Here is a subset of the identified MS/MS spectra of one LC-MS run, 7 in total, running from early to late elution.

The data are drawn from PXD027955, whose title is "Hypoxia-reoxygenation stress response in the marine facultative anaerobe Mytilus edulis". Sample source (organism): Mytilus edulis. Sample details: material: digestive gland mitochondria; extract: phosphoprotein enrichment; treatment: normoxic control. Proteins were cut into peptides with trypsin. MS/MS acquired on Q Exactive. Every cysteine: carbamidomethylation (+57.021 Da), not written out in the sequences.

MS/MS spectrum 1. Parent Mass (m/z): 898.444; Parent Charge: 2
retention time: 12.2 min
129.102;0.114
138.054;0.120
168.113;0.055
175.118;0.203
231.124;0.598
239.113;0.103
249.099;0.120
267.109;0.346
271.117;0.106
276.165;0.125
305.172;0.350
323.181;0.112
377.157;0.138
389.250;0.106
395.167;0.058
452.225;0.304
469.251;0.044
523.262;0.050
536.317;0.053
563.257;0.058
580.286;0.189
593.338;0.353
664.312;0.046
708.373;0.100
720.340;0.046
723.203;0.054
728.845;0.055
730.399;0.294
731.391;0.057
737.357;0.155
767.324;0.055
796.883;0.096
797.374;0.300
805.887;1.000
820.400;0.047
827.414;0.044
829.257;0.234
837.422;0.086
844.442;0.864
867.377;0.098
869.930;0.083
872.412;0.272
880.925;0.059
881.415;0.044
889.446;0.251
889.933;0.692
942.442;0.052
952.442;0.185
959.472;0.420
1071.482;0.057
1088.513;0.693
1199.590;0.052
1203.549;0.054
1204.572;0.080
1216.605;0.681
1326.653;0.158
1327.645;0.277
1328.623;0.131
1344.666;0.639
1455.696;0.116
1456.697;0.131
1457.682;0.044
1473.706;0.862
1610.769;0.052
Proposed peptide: GKHEQKEDNHGFITR (0.99)
Molecular formula: C76H118N26O25
Bond coverage: 14 of 14
Order not shown by the fragments: none
Fragment assignments:
129.102;0.114 (unknown)
138.054;0.120 (unknown)
168.113;0.055 (b_2-H2O)
175.118;0.203 (y_1)
231.124;0.598 (unknown)
239.113;0.103 (HE-CO internal)
249.099;0.120 (HE-H2O internal)
267.109;0.346 (HE internal)
271.117;0.106 (unknown)
276.165;0.125 (y_2)
305.172;0.350 (b_3-H2O)
323.181;0.112 (b_3)
377.157;0.138 (HEQ-H2O internal)
389.250;0.106 (y_3)
395.167;0.058 (HEQ internal)
452.225;0.304 (b_4)
469.251;0.044 (unknown)
523.262;0.050 (KHEQ internal)
536.317;0.053 (y_4)
563.257;0.058 (b_5-NH3)
580.286;0.189 (b_5)
593.338;0.353 (y_5)
664.312;0.046 (unknown)
708.373;0.100 (b_6)
720.340;0.046 (unknown)
723.203;0.054 (unknown)
728.845;0.055 (y_12-NH3++)
730.399;0.294 (y_6)
731.391;0.057 (unknown)
737.357;0.155 (y_12++)
767.324;0.055 (unknown)
796.883;0.096 (y_13-H2O++)
797.374;0.300 (y_13-NH3++)
805.887;1.000 (y_13++)
820.400;0.047 (b_7-NH3)
827.414;0.044 (y_7-NH3)
829.257;0.234 (unknown)
837.422;0.086 (b_7)
844.442;0.864 (y_7)
867.377;0.098 (unknown)
869.930;0.083 (y_14++)
872.412;0.272 (unknown)
880.925;0.059 (unknown)
881.415;0.044 (unknown)
889.446;0.251 (p-H2O++)
889.933;0.692 (p-NH3++)
942.442;0.052 (y_8-NH3)
952.442;0.185 (b_8)
959.472;0.420 (y_8)
1071.482;0.057 (y_9-NH3)
1088.513;0.693 (y_9)
1199.590;0.052 (y_10-NH3)
1203.549;0.054 (b_10)
1204.572;0.080 (unknown)
1216.605;0.681 (y_10)
1326.653;0.158 (y_11-H2O)
1327.645;0.277 (y_11-NH3)
1328.623;0.131 (unknown)
1344.666;0.639 (y_11)
1455.696;0.116 (y_12-H2O)
1456.697;0.131 (y_12-H2O isotope)
1457.682;0.044 (unknown)
1473.706;0.862 (y_12)
1610.769;0.052 (y_13)

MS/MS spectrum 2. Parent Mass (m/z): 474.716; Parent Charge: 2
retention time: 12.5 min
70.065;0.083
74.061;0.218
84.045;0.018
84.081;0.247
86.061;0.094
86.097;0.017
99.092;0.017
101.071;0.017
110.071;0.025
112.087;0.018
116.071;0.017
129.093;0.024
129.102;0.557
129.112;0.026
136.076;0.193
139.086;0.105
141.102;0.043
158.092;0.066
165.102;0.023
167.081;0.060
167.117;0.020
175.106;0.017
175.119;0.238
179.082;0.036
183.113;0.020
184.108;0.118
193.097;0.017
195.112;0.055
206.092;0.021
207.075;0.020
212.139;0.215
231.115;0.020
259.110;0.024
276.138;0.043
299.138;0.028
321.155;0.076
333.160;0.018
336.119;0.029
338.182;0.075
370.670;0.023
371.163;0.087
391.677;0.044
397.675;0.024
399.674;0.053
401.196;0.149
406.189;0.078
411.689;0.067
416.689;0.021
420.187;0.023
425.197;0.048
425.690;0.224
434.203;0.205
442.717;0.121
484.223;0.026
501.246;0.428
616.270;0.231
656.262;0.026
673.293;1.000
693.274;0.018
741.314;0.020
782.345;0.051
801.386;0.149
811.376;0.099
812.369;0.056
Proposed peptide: M(ox)KGDYYR (0.99)
Molecular formula: C41H61N11O13S
Bond coverage: 6 of 6
Order not shown by the fragments: none
Fragment assignments:
70.065;0.083 (unknown)
74.061;0.218 (unknown)
84.045;0.018 (unknown)
84.081;0.247 (Imm-K-NH3)
86.061;0.094 (unknown)
86.097;0.017 (unknown)
99.092;0.017 (unknown)
101.071;0.017 (unknown)
110.071;0.025 (unknown)
112.087;0.018 (Imm-R-NH3)
116.071;0.017 (unknown)
129.093;0.024 (unknown)
129.102;0.557 (unknown)
129.112;0.026 (Imm-R)
136.076;0.193 (Imm-Y)
139.086;0.105 (unknown)
141.102;0.043 (unknown)
158.092;0.066 (y_1-NH3)
165.102;0.023 (unknown)
167.081;0.060 (unknown)
167.117;0.020 (unknown)
175.106;0.017 (unknown)
175.119;0.238 (y_1)
179.082;0.036 (unknown)
183.113;0.020 (unknown)
184.108;0.118 (unknown)
193.097;0.017 (unknown)
195.112;0.055 (unknown)
206.092;0.021 (unknown)
207.075;0.020 (unknown)
212.139;0.215 (b_2-CH4SO)
231.115;0.020 (unknown)
259.110;0.024 (b_2-NH3)
276.138;0.043 (b_2)
299.138;0.028 (unknown)
321.155;0.076 (y_2-NH3)
333.160;0.018 (b_3)
336.119;0.029 (GDY internal)
338.182;0.075 (y_2)
370.670;0.023 (unknown)
371.163;0.087 (unknown)
391.677;0.044 (unknown)
397.675;0.024 (unknown)
399.674;0.053 (unknown)
401.196;0.149 (y_6++)
406.189;0.078 (unknown)
411.689;0.067 (unknown)
416.689;0.021 (unknown)
420.187;0.023 (unknown)
425.197;0.048 (unknown)
425.690;0.224 (unknown)
434.203;0.205 (unknown)
442.717;0.121 (p-CH4SO++)
484.223;0.026 (y_3-NH3)
501.246;0.428 (y_3)
616.270;0.231 (y_4)
656.262;0.026 (y_5-NH3)
673.293;1.000 (y_5)
693.274;0.018 (unknown)
741.314;0.020 (unknown)
782.345;0.051 (unknown)
801.386;0.149 (y_6)
811.376;0.099 (unknown)
812.369;0.056 (unknown)

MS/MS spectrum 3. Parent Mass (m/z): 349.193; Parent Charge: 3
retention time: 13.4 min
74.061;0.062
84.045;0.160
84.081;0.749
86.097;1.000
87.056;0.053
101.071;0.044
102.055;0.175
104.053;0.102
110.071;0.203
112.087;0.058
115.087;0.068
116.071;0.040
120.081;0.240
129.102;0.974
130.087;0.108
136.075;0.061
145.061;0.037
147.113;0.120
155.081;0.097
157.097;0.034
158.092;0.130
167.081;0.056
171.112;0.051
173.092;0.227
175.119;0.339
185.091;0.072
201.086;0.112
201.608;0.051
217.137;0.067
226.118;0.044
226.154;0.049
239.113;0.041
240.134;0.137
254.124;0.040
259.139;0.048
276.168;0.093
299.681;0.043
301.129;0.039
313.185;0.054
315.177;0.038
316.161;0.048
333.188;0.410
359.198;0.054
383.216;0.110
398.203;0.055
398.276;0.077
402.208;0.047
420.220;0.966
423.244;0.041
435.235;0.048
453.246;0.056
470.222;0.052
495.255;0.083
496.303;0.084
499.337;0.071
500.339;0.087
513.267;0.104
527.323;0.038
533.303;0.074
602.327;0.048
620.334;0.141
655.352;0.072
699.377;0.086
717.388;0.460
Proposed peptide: AEKPSLSGTR (0.99)
Molecular formula: C43H76N14O16
Bond coverage: 8 of 9
Order not shown by the fragments: A1-E2
Fragment assignments:
74.061;0.062 (Imm-T)
84.045;0.160 (Imm-E-H2O)
84.081;0.749 (Imm-K-NH3)
86.097;1.000 (Imm-L/I)
87.056;0.053 (unknown)
101.071;0.044 (unknown)
102.055;0.175 (Imm-E)
104.053;0.102 (unknown)
110.071;0.203 (unknown)
112.087;0.058 (Imm-R-NH3)
115.087;0.068 (unknown)
116.071;0.040 (unknown)
120.081;0.240 (unknown)
129.102;0.974 (unknown)
130.087;0.108 (unknown)
136.075;0.061 (unknown)
145.061;0.037 (SG internal)
147.113;0.120 (unknown)
155.081;0.097 (unknown)
157.097;0.034 (PS-CO internal)
158.092;0.130 (y_1-NH3)
167.081;0.056 (PS-H2O internal)
171.112;0.051 (unknown)
173.092;0.227 (a_2)
175.119;0.339 (y_1)
185.091;0.072 (PS internal)
201.086;0.112 (b_2)
201.608;0.051 (y_4-H2O++)
217.137;0.067 (unknown)
226.118;0.044 (unknown)
226.154;0.049 (KP internal)
239.113;0.041 (unknown)
240.134;0.137 (unknown)
254.124;0.040 (unknown)
259.139;0.048 (y_2-NH3)
276.168;0.093 (y_2)
299.681;0.043 (unknown)
301.129;0.039 (unknown)
313.185;0.054 (KPS internal)
315.177;0.038 (y_3-H2O)
316.161;0.048 (y_3-NH3)
333.188;0.410 (y_3)
359.198;0.054 (y_7++)
383.216;0.110 (unknown)
398.203;0.055 (unknown)
398.276;0.077 (unknown)
402.208;0.047 (y_4-H2O)
420.220;0.966 (y_4)
423.244;0.041 (y_8++)
435.235;0.048 (unknown)
453.246;0.056 (unknown)
470.222;0.052 (unknown)
495.255;0.083 (b_5-H2O)
496.303;0.084 (unknown)
499.337;0.071 (unknown)
500.339;0.087 (unknown)
513.267;0.104 (b_5)
527.323;0.038 (unknown)
533.303;0.074 (y_5)
602.327;0.048 (y_6-H2O)
620.334;0.141 (y_6)
655.352;0.072 (unknown)
699.377;0.086 (y_7-H2O)
717.388;0.460 (y_7)

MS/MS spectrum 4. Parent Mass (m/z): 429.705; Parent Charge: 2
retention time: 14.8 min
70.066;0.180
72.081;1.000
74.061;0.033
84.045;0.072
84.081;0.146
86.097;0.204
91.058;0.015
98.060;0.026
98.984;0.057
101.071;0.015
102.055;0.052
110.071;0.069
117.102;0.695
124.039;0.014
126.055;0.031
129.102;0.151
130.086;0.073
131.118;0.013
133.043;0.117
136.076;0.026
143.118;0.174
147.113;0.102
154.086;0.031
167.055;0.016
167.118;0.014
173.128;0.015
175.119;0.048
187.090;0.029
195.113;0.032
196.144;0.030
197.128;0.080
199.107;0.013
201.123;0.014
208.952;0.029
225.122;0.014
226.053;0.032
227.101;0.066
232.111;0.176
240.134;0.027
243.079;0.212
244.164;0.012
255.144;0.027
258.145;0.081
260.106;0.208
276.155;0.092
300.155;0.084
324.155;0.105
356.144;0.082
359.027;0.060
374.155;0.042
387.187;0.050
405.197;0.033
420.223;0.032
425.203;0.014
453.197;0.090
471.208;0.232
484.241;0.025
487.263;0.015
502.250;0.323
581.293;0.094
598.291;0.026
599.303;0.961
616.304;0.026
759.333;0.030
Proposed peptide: VCPPEEK (0.99)
Molecular formula: C36H59N9O13S
Bond coverage: 6 of 6
Order not shown by the fragments: none
Fragment assignments:
70.066;0.180 (Imm-P)
72.081;1.000 (Imm-V)
74.061;0.033 (unknown)
84.045;0.072 (Imm-E-H2O)
84.081;0.146 (Imm-K-NH3)
86.097;0.204 (unknown)
91.058;0.015 (unknown)
98.060;0.026 (unknown)
98.984;0.057 (unknown)
101.071;0.015 (unknown)
102.055;0.052 (Imm-E)
110.071;0.069 (unknown)
117.102;0.695 (unknown)
124.039;0.014 (unknown)
126.055;0.031 (unknown)
129.102;0.151 (y_1-H2O)
130.086;0.073 (y_1-NH3)
131.118;0.013 (unknown)
133.043;0.117 (Imm-C(cam))
136.076;0.026 (unknown)
143.118;0.174 (unknown)
147.113;0.102 (y_1)
154.086;0.031 (unknown)
167.055;0.016 (unknown)
167.118;0.014 (PP-CO internal)
173.128;0.015 (unknown)
175.119;0.048 (unknown)
187.090;0.029 (unknown)
195.113;0.032 (PP internal)
196.144;0.030 (unknown)
197.128;0.080 (unknown)
199.107;0.013 (PE-CO internal)
201.123;0.014 (unknown)
208.952;0.029 (unknown)
225.122;0.014 (unknown)
226.053;0.032 (unknown)
227.101;0.066 (PE internal)
232.111;0.176 (a_2)
240.134;0.027 (unknown)
243.079;0.212 (unknown)
244.164;0.012 (unknown)
255.144;0.027 (unknown)
258.145;0.081 (y_2-H2O)
260.106;0.208 (b_2)
276.155;0.092 (y_2)
300.155;0.084 (y_5++)
324.155;0.105 (PPE internal)
356.144;0.082 (PEE internal)
359.027;0.060 (unknown)
374.155;0.042 (unknown)
387.187;0.050 (y_3-H2O)
405.197;0.033 (y_3)
420.223;0.032 (unknown)
425.203;0.014 (unknown)
453.197;0.090 (PPEE internal)
471.208;0.232 (unknown)
484.241;0.025 (y_4-H2O)
487.263;0.015 (unknown)
502.250;0.323 (y_4)
581.293;0.094 (y_5-H2O)
598.291;0.026 (unknown)
599.303;0.961 (y_5)
616.304;0.026 (unknown)
759.333;0.030 (y_6)

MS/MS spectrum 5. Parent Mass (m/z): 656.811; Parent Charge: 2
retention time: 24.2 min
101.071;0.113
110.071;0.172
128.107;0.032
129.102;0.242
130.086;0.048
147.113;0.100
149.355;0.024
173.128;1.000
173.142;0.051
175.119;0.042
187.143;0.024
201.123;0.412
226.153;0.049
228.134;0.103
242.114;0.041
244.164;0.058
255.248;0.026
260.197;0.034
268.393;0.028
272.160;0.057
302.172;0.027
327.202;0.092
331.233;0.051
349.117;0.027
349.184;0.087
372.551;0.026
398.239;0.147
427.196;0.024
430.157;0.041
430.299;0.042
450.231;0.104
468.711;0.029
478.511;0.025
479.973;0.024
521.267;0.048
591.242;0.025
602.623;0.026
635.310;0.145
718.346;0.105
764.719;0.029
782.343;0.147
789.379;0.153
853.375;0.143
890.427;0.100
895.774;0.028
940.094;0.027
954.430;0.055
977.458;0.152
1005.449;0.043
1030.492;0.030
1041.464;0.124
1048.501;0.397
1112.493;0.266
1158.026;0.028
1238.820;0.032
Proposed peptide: TVASTAM(ox)NATSSR (0.99)
Molecular formula: C50H89N17O22S
Bond coverage: 10 of 12
Order not shown by the fragments: T1-V2
Fragment assignments:
101.071;0.113 (unknown)
110.071;0.172 (unknown)
128.107;0.032 (unknown)
129.102;0.242 (unknown)
130.086;0.048 (unknown)
147.113;0.100 (unknown)
149.355;0.024 (unknown)
173.128;1.000 (a_2)
173.142;0.051 (unknown)
175.119;0.042 (y_1)
187.143;0.024 (unknown)
201.123;0.412 (b_2)
226.153;0.049 (unknown)
228.134;0.103 (unknown)
242.114;0.041 (unknown)
244.164;0.058 (a_3)
255.248;0.026 (unknown)
260.197;0.034 (unknown)
268.393;0.028 (unknown)
272.160;0.057 (b_3)
302.172;0.027 (unknown)
327.202;0.092 (unknown)
331.233;0.051 (unknown)
349.117;0.027 (unknown)
349.184;0.087 (y_3)
372.551;0.026 (unknown)
398.239;0.147 (unknown)
427.196;0.024 (y_8++)
430.157;0.041 (unknown)
430.299;0.042 (unknown)
450.231;0.104 (y_4)
468.711;0.029 (y_9-H2O++)
478.511;0.025 (unknown)
479.973;0.024 (unknown)
521.267;0.048 (y_5)
591.242;0.025 (unknown)
602.623;0.026 (unknown)
635.310;0.145 (y_6)
718.346;0.105 (y_7-CH4SO)
764.719;0.029 (unknown)
782.343;0.147 (y_7)
789.379;0.153 (y_8-CH4SO)
853.375;0.143 (y_8)
890.427;0.100 (y_9-CH4SO)
895.774;0.028 (unknown)
940.094;0.027 (unknown)
954.430;0.055 (y_9)
977.458;0.152 (y_10-CH4SO)
1005.449;0.043 (unknown)
1030.492;0.030 (unknown)
1041.464;0.124 (y_10)
1048.501;0.397 (y_11-CH4SO)
1112.493;0.266 (y_11)
1158.026;0.028 (unknown)
1238.820;0.032 (unknown)

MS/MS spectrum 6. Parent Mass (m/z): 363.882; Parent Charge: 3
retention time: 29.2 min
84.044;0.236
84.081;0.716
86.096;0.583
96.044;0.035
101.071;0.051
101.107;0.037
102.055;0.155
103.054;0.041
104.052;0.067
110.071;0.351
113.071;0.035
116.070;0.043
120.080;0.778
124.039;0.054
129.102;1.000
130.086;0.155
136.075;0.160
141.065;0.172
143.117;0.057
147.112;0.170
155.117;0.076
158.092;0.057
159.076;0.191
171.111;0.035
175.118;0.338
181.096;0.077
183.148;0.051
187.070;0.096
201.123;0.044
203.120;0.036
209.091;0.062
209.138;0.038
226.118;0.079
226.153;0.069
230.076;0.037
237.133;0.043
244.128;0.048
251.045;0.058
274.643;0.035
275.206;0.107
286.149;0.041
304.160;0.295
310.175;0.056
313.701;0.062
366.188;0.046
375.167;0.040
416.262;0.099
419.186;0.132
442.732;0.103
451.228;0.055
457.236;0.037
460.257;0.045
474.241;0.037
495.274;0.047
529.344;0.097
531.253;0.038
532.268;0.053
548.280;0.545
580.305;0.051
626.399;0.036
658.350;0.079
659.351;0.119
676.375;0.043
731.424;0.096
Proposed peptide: VMKDILDKK (0.90)
Molecular formula: C48H88N12O14S
Bond coverage: 4 of 8
Order not shown by the fragments: V1-K3, I5-D7
Fragment assignments:
84.044;0.236 (unknown)
84.081;0.716 (Imm-K-NH3)
86.096;0.583 (Imm-L/I)
96.044;0.035 (unknown)
101.071;0.051 (unknown)
101.107;0.037 (Imm-K)
102.055;0.155 (unknown)
103.054;0.041 (unknown)
104.052;0.067 (Imm-M)
110.071;0.351 (unknown)
113.071;0.035 (unknown)
116.070;0.043 (unknown)
120.080;0.778 (unknown)
124.039;0.054 (unknown)
129.102;1.000 (y_1-H2O)
130.086;0.155 (y_1-NH3)
136.075;0.160 (unknown)
141.065;0.172 (unknown)
143.117;0.057 (unknown)
147.112;0.170 (y_1)
155.117;0.076 (unknown)
158.092;0.057 (unknown)
159.076;0.191 (unknown)
171.111;0.035 (unknown)
175.118;0.338 (unknown)
181.096;0.077 (unknown)
183.148;0.051 (unknown)
187.070;0.096 (unknown)
201.123;0.044 (unknown)
203.120;0.036 (a_2)
209.091;0.062 (unknown)
209.138;0.038 (unknown)
226.118;0.079 (unknown)
226.153;0.069 (unknown)
230.076;0.037 (unknown)
237.133;0.043 (unknown)
244.128;0.048 (unknown)
251.045;0.058 (unknown)
274.643;0.035 (unknown)
275.206;0.107 (y_2)
286.149;0.041 (unknown)
304.160;0.295 (unknown)
310.175;0.056 (unknown)
313.701;0.062 (unknown)
366.188;0.046 (unknown)
375.167;0.040 (unknown)
416.262;0.099 (unknown)
419.186;0.132 (unknown)
442.732;0.103 (unknown)
451.228;0.055 (unknown)
457.236;0.037 (unknown)
460.257;0.045 (unknown)
474.241;0.037 (b_4)
495.274;0.047 (unknown)
529.344;0.097 (unknown)
531.253;0.038 (unknown)
532.268;0.053 (unknown)
548.280;0.545 (unknown)
580.305;0.051 (unknown)
626.399;0.036 (unknown)
658.350;0.079 (unknown)
659.351;0.119 (unknown)
676.375;0.043 (unknown)
731.424;0.096 (y_6)

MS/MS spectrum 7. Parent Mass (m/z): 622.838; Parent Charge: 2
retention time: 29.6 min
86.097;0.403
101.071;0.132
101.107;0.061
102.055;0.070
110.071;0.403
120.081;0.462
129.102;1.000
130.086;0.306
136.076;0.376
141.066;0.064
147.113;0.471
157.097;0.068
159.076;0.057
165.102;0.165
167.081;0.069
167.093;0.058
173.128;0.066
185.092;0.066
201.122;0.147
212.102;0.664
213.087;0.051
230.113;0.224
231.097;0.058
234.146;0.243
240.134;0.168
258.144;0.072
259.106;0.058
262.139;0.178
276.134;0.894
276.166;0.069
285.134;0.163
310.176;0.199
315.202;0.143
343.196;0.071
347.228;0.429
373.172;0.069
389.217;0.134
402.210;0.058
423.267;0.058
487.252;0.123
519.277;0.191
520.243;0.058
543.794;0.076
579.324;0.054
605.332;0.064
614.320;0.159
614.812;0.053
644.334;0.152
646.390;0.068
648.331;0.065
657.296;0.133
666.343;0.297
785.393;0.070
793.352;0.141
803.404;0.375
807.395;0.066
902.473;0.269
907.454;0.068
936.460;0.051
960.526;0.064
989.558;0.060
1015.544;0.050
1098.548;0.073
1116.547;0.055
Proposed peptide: GTALVHFKEDK (0.99)
Molecular formula: C56H89N15O17
Bond coverage: 8 of 10
Order not shown by the fragments: G1-T2, K8-E9
Fragment assignments:
86.097;0.403 (Imm-L/I)
101.071;0.132 (unknown)
101.107;0.061 (Imm-K)
102.055;0.070 (Imm-E)
110.071;0.403 (Imm-H)
120.081;0.462 (Imm-F)
129.102;1.000 (y_1-H2O)
130.086;0.306 (y_1-NH3)
136.076;0.376 (unknown)
141.066;0.064 (b_2-H2O)
147.113;0.471 (y_1)
157.097;0.068 (unknown)
159.076;0.057 (b_2)
165.102;0.165 (unknown)
167.081;0.069 (unknown)
167.093;0.058 (unknown)
173.128;0.066 (unknown)
185.092;0.066 (unknown)
201.122;0.147 (unknown)
212.102;0.664 (b_3-H2O)
213.087;0.051 (unknown)
230.113;0.224 (b_3)
231.097;0.058 (unknown)
234.146;0.243 (unknown)
240.134;0.168 (KE-H2O internal)
258.144;0.072 (KE internal)
259.106;0.058 (unknown)
262.139;0.178 (y_2)
276.134;0.894 (unknown)
276.166;0.069 (unknown)
285.134;0.163 (HF internal)
310.176;0.199 (unknown)
315.202;0.143 (a_4)
343.196;0.071 (b_4)
347.228;0.429 (unknown)
373.172;0.069 (y_3-H2O)
389.217;0.134 (unknown)
402.210;0.058 (y_6++)
423.267;0.058 (unknown)
487.252;0.123 (unknown)
519.277;0.191 (y_4)
520.243;0.058 (FKED internal)
543.794;0.076 (y_9++)
579.324;0.054 (b_6)
605.332;0.064 (unknown)
614.320;0.159 (p-NH3++)
614.812;0.053 (unknown)
644.334;0.152 (unknown)
646.390;0.068 (unknown)
648.331;0.065 (y_5-H2O)
657.296;0.133 (unknown)
666.343;0.297 (y_5)
785.393;0.070 (y_6-H2O)
793.352;0.141 (unknown)
803.404;0.375 (y_6)
807.395;0.066 (unknown)
902.473;0.269 (y_7)
907.454;0.068 (unknown)
936.460;0.051 (unknown)
960.526;0.064 (unknown)
989.558;0.060 (unknown)
1015.544;0.050 (unknown)
1098.548;0.073 (b_10)
1116.547;0.055 (unknown)